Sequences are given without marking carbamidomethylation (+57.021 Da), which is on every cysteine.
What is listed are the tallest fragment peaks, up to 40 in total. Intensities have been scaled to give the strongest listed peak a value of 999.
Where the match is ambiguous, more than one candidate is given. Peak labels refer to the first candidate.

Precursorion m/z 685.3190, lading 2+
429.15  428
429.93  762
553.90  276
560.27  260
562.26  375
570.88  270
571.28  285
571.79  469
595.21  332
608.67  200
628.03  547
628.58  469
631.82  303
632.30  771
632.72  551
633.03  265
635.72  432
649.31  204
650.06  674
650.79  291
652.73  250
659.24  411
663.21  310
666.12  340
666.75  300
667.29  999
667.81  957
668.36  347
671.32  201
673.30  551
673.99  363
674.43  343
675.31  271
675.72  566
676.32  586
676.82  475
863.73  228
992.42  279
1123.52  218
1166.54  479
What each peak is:
562.26 y5
649.31 y6
992.42 y9
1123.52 y10
635.72 y11++
1166.54 b10
676.32 prec-H2O++
Interpretation: VFMEVDSDKDGK (almost certain)
Mods: none | Precursor mass error: +0.2 ppm | Share of listed intensity explained: 15% | Backbone bonds with an ion: 6 of 11 | Order not shown by the fragments: E4-D6, D8-D10, G11-K12

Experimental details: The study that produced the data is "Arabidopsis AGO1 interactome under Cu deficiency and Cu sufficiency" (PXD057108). Biological source: Arabidopsis thaliana. Sample details: strain: Col-0; material: seedlings; time: 12 days growth; extract: Strep-Tactin affinity purification of TST-AGO1 complexes. The digest was prepared with trypsin. Run on Orbitrap Fusion, fragmented with CID. The fragment scans are low resolution (about ±0.5 m/z).